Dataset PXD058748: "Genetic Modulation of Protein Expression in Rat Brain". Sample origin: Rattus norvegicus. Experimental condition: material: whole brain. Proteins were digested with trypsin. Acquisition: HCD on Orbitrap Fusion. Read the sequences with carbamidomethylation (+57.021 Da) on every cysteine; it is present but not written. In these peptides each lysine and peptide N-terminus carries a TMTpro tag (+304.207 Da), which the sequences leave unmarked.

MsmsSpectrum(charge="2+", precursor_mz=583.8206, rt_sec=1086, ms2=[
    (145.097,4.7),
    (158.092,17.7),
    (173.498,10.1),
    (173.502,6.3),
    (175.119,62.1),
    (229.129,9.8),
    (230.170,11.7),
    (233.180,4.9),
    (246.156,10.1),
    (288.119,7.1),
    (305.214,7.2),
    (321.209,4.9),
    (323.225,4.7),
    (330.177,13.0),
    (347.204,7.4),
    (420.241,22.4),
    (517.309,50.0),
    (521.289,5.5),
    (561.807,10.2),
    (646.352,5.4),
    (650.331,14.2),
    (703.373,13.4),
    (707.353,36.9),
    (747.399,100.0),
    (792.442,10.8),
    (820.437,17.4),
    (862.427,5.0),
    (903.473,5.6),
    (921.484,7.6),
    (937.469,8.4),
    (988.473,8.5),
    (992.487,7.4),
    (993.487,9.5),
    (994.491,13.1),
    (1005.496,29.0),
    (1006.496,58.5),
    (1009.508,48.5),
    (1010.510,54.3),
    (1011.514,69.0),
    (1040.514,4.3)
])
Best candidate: DTEGLTAR
Confidence: almost certain, 99%
Competing matches: none close
Molecular formula: C42[13C]7H84N12[15N]2O18
Theoretical neutral mass: 1165.6264 Da
Precursor error: +0.2 ppm
Matched intensity: 51%
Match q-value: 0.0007
Source protein: Integrator complex subunit 4 (Ints4, A0ABK0LSN0)
Protein positions: 221-228
Protein's organism: Rattus norvegicus
Observed mass: 1165.627 Da
Stretches of unproven order: none
Peak annotations: y7 (747.399) | y1 (175.119) | y5 (517.309) | b4 (707.353) | b1 (420.241) | y1-NH3 (158.092) | b5 (820.437) | b3 (650.331) | y3-NH3 (330.177) | a5 (792.442) | y2 (246.156) | y2-NH3 (229.129) | b6 (921.484) | y3 (347.204) | tag ion (305.214) | int. TEG (288.119) | b6-H2O (903.473) | b2 (521.289) | y6 (646.352)